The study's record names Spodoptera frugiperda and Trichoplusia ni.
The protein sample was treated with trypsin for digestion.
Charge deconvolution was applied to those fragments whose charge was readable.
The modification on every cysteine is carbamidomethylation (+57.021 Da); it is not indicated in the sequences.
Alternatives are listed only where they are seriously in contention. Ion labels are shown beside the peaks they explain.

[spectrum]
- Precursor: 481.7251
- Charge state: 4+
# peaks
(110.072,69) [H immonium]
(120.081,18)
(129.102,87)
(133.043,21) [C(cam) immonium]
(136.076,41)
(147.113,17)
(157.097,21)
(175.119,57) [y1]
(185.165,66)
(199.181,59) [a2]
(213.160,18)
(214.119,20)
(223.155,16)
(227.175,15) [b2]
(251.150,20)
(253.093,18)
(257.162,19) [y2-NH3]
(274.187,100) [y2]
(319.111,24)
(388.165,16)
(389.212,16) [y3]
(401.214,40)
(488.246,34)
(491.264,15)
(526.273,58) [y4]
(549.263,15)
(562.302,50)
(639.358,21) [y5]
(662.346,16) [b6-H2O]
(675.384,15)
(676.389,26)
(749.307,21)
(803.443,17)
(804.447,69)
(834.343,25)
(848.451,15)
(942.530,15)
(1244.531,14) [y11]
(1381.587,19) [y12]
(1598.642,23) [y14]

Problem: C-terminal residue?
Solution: R, arginine.

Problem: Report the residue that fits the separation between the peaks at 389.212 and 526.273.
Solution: The interval measures 137.061 and matches histidine (H), residue mass 137.059.

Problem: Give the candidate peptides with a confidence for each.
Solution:
1) LLVCGHDDGSCALHDVR, probability 99%